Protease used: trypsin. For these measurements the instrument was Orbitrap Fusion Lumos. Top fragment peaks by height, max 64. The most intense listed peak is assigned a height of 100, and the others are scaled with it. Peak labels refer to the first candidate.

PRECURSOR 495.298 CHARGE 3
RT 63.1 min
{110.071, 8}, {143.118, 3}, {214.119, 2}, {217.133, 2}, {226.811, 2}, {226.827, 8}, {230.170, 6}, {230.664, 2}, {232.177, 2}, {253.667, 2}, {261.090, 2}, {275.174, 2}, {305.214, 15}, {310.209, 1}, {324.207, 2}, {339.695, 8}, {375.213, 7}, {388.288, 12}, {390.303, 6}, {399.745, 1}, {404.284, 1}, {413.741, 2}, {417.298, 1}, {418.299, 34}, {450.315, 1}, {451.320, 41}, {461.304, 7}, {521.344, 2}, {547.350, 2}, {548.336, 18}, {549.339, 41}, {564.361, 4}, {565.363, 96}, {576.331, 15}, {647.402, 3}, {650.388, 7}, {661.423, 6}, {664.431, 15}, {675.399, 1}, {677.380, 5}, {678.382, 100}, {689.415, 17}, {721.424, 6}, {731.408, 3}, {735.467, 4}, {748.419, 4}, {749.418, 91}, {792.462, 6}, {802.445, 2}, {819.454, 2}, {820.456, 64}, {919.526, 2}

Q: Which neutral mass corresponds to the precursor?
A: In daltons, 1482.872, from (m/z − 1.00728) × 3.

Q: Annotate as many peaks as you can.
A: 214.119: internal VN | 261.090: internal ME | 305.214: cleaved tag | 324.207: y3-NH3(2+) | 390.303: a1 | 418.299: b1 | 451.320: y1 | 521.344: a2 | 547.350: y2-H2O | 548.336: y2-NH3 | 549.339: b2 | 565.363: y2 | 647.402: y3-NH3 | 650.388: a3 | 664.431: y3 | 678.382: b3 | 721.424: a4 | 731.408: b4-H2O | 735.467: y4 | 749.418: b4 | 792.462: a5 | 802.445: b5-H2O | 820.456: b5 | 919.526: b6

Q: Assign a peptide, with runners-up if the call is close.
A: [TMTpro]-LMEAAVNK[TMTpro] (confidence 0.99)

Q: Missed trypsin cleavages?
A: None present.

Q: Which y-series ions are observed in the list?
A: y1, y2, y3 and y4.

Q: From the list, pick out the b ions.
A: b1, b2, b3, b4, b5 and b6.

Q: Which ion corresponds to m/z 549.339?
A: The signal at m/z 549.339 is annotated b2: the first 2 residues (LM), charge 1+.